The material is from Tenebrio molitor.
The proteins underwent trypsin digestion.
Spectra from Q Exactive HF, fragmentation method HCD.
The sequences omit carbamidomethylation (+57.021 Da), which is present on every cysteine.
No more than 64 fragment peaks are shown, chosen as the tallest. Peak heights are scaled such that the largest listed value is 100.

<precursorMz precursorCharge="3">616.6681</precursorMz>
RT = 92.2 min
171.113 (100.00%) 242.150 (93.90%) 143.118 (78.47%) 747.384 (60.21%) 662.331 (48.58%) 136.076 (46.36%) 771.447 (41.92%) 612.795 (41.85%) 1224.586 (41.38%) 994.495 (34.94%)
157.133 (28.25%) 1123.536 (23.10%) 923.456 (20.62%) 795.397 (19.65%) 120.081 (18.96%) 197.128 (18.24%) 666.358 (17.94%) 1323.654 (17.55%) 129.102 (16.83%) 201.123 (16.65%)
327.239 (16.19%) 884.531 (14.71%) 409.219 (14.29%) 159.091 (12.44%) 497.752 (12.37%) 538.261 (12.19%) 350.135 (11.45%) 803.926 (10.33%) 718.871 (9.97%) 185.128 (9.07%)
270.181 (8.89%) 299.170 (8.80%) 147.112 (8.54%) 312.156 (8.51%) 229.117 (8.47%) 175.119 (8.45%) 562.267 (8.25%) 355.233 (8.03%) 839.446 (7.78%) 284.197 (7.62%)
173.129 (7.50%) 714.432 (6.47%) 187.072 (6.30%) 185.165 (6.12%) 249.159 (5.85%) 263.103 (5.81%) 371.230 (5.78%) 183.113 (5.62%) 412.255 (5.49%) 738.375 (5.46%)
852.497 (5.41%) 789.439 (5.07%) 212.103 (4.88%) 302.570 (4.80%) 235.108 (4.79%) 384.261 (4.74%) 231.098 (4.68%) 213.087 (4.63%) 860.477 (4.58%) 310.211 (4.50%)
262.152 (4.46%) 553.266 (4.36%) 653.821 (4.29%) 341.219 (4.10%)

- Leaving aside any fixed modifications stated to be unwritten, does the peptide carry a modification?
  The answer is no.

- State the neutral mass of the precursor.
  A neutral mass of 1846.982 Da follows from (m/z − 1.00728) × 3.

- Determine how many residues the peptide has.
  17 residues.

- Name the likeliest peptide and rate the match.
  GLAIGIVTEAQEKEFSR (confident, 99%)

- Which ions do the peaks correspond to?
  - 120.08: immonium F
- 143.12: a_2+
- 157.13: internal-LA-CO
- 171.11: b_2+
- 173.13: internal-VT-CO
- 175.12: y_1+
- 183.11: internal-VT-H2O
- 185.13: internal-LA
- 201.12: internal-VT
- 213.09: internal-TE-H2O
- 231.10: internal-TE
- 235.11: internal-FS
- 242.15: b_3+
- 262.15: y_2+
- 270.18: internal-GIV
- 284.20: internal-IGI
- 327.24: a_4+
- 355.23: b_4+
- 371.23: internal-GIVT
- 384.26: a_5+
- 409.22: y_3+
- 412.26: b_5+
- 497.75: y_8++
- 538.26: y_4+
- 553.27: y_9-H2O++
- 562.27: y_9++
- 612.80: y_10++
- 653.82: y_11-NH3++
- 662.33: y_11++
- 666.36: y_5+
- 718.87: y_12++
- 738.38: y_13-H2O++
- 747.38: y_13++
- 795.40: y_6+
- 803.93: y_14++
- 839.45: y_15++
- 923.46: y_7+
- 994.50: y_8+
- 1123.54: y_9+
- 1224.59: y_10+
- 1323.65: y_11+